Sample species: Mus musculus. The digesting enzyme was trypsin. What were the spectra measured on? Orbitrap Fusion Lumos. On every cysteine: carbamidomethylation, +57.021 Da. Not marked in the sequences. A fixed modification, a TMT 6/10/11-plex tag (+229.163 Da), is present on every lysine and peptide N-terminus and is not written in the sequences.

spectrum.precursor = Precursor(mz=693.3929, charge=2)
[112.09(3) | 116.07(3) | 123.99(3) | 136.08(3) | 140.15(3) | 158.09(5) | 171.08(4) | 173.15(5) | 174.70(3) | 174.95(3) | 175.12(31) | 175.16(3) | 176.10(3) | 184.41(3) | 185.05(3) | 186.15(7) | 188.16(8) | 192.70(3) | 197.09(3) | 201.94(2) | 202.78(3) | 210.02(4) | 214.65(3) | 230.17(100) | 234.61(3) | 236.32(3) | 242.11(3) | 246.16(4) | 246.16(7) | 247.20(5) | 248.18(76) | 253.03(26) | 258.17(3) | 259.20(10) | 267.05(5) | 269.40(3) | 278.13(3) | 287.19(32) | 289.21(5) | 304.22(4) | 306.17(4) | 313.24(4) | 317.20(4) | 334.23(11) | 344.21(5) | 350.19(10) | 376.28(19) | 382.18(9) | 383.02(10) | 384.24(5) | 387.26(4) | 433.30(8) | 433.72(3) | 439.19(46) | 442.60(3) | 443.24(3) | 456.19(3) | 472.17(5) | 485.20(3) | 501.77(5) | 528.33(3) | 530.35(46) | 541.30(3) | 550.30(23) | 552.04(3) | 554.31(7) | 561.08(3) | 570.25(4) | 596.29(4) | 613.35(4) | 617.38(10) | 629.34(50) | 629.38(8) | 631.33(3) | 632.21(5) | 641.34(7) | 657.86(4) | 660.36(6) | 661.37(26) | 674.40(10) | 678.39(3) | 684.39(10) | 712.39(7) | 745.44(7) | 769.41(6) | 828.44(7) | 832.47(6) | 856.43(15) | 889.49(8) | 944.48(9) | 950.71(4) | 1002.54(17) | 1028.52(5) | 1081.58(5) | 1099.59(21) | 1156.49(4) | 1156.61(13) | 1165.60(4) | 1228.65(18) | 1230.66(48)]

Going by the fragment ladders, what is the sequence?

With a charge of 2+, the precursor at m/z 693.3929 amounts to 1384.771 Da as a neutral molecule.

y series, C-terminal end first, starting from the mass of water plus a proton (19.018):
y1 376.28: +357.26 = K(+229.16)
y2 433.30: +57.02 = G
y3 530.35: +97.05 = P
y4 617.38: +87.03 = S
y5 674.40: +57.02 = G
y6 745.44: +71.04 = A
y7 832.47: +87.03 = S
y8 889.49: +57.02 = G
y9 1002.54: +113.05 = P(+15.99)
y10 1099.59: +97.05 = P
Last y -> MH+ (whole peptide): 286.19 = G with the terminal +229.16

b ladder, starting at 1.007 for a proton, read from the N-terminus:
b1 287.19: +286.18 = G with the terminal +229.16
b2 384.24: +97.05 = P
b 554.31: +170.07 = an unresolved gap
b 641.34: +87.03 = S
b 712.39: +71.05 = A
b 769.41: +57.02 = G
b 856.43: +87.02 = S
Subtracting water and the last b ion from MH+: 511.34 = an unresolved gap

Peptide matched to the spectrum: GPP[Oxidation]GSAGSPGK, computed mass 1384.772 Da.

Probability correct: 0.90
Marked peaks: intact tag (230.17), internal GSP (242.11), a1 (259.20), b1 (287.19), y1 (376.28), b2 (384.24), y2 (433.30), y9^2 (501.77), y3 (530.35), y10-H2O^2 (541.30), y10^2 (550.30), b4 (554.31), a5 (613.35), y4 (617.38), b5 (641.34), y5 (674.40), parent-H2O^2 (684.39), b6 (712.39), y6 (745.44), b7 (769.41), a8 (828.44), y7 (832.47), b8 (856.43), y8 (889.49), y9 (1002.54), y10-H2O (1081.58), y10 (1099.59)